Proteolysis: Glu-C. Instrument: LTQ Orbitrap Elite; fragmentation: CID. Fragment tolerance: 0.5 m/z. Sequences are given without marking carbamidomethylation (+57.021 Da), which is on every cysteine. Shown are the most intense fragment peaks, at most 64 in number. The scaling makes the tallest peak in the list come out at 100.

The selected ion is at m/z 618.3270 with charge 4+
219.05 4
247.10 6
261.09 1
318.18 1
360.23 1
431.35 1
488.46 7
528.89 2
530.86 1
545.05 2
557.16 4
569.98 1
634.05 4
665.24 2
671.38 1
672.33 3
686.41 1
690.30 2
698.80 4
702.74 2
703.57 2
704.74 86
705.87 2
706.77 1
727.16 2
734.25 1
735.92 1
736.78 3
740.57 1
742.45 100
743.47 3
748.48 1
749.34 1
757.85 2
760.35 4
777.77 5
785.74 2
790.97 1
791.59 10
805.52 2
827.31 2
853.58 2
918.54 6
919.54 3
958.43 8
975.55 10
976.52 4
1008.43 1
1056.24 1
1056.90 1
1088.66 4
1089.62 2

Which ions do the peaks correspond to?
219.05 (a2); 247.10 (b2); 634.05 (y12++); 672.33 (y19+++); 704.74 (y20+++); 742.45 (y21+++)

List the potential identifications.
VFLPVDFVTADKFDKDAKVGSAT, 99%

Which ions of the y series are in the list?
y12, y19, y20 and y21.

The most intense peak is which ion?
Ion y21+++ is the peak at m/z 742.45: the last 21 residues (LPVDFVTADKFDKDAKVGSAT), charge 3+.